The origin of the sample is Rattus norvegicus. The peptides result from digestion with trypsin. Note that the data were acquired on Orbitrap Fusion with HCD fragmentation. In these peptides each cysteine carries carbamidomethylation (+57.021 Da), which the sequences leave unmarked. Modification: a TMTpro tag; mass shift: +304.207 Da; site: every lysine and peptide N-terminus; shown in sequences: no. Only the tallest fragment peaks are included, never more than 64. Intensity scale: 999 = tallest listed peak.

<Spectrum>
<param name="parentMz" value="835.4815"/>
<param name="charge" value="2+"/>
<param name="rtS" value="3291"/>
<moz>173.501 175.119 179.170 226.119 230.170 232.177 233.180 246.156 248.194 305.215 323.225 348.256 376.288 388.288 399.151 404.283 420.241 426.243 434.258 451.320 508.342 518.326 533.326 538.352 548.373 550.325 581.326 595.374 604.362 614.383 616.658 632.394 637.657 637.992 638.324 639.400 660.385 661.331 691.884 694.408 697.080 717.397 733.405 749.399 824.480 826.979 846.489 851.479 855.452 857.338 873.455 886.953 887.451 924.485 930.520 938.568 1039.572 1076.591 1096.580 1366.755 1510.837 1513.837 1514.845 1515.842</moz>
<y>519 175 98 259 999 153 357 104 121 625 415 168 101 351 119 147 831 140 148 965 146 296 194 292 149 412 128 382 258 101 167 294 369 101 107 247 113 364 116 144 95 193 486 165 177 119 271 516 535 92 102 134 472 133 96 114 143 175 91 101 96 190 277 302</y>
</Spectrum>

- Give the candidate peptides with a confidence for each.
    DIAELTQGSK, very high

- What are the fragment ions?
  [(305.22, "whole tag"), (420.24, "b1"), (451.32, "y1"), (533.33, "b2"), (538.35, "y2"), (595.37, "y3"), (604.36, "b3"), (733.41, "b4"), (824.48, "y5"), (846.49, "b5")]

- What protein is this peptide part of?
  Histone-lysine N-methyltransferase (Kmt2a, F1M0L3), residues 239 to 248.

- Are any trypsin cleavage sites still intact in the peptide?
  There are none.

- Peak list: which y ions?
  y1, y2, y3 and y5.

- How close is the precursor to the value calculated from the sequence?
  Calculated m/z: 835.4844; error: -3.5 ppm.